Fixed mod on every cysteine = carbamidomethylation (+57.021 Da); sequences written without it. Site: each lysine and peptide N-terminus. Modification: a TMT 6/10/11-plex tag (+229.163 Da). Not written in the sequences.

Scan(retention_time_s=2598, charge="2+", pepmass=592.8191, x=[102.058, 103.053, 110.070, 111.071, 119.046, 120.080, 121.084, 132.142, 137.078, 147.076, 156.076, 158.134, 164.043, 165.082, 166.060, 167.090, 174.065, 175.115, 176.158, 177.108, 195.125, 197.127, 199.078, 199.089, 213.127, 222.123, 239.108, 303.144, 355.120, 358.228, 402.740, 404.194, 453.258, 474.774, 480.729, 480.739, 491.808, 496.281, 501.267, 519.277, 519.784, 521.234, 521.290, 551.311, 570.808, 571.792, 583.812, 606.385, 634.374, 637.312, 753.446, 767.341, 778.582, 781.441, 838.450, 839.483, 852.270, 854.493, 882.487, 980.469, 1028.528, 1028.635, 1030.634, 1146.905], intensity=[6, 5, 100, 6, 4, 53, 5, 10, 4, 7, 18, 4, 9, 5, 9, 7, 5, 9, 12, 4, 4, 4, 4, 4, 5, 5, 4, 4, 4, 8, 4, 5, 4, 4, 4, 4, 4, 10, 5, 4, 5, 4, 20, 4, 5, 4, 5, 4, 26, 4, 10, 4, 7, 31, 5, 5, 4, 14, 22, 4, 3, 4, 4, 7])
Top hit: QYLFTHF
Match confidence: 90%
Mods: only the fixed ones
Calculated monoisotopic mass: 1183.6229 Da
Matched intensity: 54%
Precursor neutral mass: 1183.624 Da
Peak annotations: 110.07 imm. H; 120.08 imm. F; 781.44 b4+; 634.37 b3+; 882.49 b5+; 521.29 b2+; 854.49 a5+; 753.45 a4+; 358.23 b1+; 404.19 y3+; 583.81 prec-H2O++; 501.27 b6-H2O++; 121.08 imm. F isotope; 606.39 a3+; 303.14 y2+

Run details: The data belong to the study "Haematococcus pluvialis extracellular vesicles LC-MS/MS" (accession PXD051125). Experimental condition: organism: Haematococcus pluvialis; material: extracellular vesicles from culture medium; treatment: high light (350 µmol/m2/s) and sodium acetate (45 mM) stress; extract: exosome protein extraction kit, tryptic peptides; method: TMT labelling, HPLC fractionation, LC-MS/MS. Digestion enzyme: trypsin.